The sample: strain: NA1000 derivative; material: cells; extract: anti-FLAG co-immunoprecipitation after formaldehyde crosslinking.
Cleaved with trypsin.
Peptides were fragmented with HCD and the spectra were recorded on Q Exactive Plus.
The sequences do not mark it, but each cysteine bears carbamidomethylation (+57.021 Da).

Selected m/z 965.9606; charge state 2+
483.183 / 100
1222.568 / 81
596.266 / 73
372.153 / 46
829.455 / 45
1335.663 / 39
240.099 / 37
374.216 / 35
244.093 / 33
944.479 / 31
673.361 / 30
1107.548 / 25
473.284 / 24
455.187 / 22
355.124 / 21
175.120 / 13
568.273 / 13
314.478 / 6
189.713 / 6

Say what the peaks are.
y1 +R (175.120), y3 +AQ (374.216), y4 +V (473.284), y6 +AE (673.361), y8 +GV (829.455), y9 +D (944.479), y10 +Y (1107.548), y11 +D (1222.568), y12 +I (1335.663), b2 +[Gln->pyro-Glu]-QQ (240.099), b3 +D (355.124), b4 +Q (483.183), b5 +L (596.266), a4 (455.187), a5 (568.273), internal QD (244.093), internal QDQ (372.153)

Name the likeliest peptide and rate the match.
[Gln->pyro-Glu]-QQDQLIDYDGVAEVAQR
Confidence: near certain, 99%
Other possibilities: n/a

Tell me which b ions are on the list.
b2, b3, b4 and b5.